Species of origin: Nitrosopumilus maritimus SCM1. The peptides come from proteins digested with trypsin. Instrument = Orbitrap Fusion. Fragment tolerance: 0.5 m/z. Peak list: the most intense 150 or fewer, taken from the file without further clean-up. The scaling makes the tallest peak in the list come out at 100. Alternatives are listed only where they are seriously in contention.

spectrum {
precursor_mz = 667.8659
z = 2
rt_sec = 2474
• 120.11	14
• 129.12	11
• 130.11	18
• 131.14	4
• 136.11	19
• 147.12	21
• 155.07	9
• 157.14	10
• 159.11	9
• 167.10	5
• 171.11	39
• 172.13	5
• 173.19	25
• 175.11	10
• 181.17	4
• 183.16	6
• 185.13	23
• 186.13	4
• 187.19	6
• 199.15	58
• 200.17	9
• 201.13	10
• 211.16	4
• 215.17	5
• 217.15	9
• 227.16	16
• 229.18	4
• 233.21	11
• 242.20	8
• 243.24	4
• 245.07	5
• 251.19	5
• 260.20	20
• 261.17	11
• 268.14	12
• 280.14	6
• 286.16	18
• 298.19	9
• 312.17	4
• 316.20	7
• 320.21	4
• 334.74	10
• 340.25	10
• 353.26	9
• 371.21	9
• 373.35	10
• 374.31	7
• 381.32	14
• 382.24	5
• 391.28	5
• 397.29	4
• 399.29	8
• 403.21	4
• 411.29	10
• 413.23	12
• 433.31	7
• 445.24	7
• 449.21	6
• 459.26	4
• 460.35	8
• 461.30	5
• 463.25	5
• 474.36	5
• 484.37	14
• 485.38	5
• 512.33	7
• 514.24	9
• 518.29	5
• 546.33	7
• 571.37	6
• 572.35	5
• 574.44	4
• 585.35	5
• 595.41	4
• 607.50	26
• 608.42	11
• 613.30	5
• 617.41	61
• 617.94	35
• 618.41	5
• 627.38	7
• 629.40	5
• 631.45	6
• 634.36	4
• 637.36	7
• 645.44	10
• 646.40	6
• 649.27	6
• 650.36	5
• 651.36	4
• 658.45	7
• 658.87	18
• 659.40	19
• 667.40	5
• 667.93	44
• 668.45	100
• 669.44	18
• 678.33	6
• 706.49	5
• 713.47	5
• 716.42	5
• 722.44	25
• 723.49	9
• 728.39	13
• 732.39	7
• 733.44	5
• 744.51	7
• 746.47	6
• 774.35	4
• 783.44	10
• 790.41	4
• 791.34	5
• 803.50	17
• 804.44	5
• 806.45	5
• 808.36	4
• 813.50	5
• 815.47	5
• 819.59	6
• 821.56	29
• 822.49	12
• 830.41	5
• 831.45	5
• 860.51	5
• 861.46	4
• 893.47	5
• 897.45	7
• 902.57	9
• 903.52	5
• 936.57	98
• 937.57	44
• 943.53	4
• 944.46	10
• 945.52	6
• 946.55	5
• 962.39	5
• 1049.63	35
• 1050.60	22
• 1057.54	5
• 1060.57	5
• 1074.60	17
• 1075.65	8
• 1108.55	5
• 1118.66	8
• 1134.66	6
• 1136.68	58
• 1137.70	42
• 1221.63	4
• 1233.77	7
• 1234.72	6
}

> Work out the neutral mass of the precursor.
A neutral mass of 1333.717 Da follows from (m/z − 1.00728) × 2.

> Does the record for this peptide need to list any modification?
No modifications to list.

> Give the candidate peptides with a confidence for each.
{"TPSIDVDFSLLK": "near certain"}

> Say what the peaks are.
147.12 y1 +K, 260.20 y2 +L, 373.35 y3 +L, 460.35 y4 +S, 607.50 y5 +F, 722.44 y6 +D, 821.56 y7 +V, 411.29 y7²⁺, 936.57 y8 +D, 1049.63 y9 +I, 1136.68 y10 +S, 1233.77 y11 +P, 617.41 y11²⁺, 199.15 b2 +TP, 286.16 b3 +S, 399.29 b4 +I, 514.24 b5 +D, 613.30 b6 +V, 728.39 b7 +D, 962.39 b9 +FS, 129.12 y1-H2O, 130.11 y1-NH3, 242.20 y2-H2O, 803.50 y7-H2O, 1118.66 y10-H2O, 181.17 b2-H2O, 268.14 b3-H2O, 381.32 b4-H2O, 595.41 b6-H2O, 944.46 b9-H2O, 1057.54 b10-H2O, 171.11 a2, 371.21 a4, 658.87 parent-H2O²⁺, 120.11 imm F, 608.42 y5 M+1, 723.49 y6 M+1, 822.49 y7 M+1, 937.57 y8 M+1, 945.52 b9-H2O M+1, 1050.60 y9 M+1, 1137.70 y10 M+1, 1234.72 y11 M+1

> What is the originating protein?
Arginine--tRNA ligase (argS, A9A493), residues 529 to 540.

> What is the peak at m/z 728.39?
Peak m/z 728.39 -> b7: the first 7 residues (TPSIDVD), charge 1+.

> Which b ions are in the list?
b2, b3, b4, b5, b6, b7 and b9.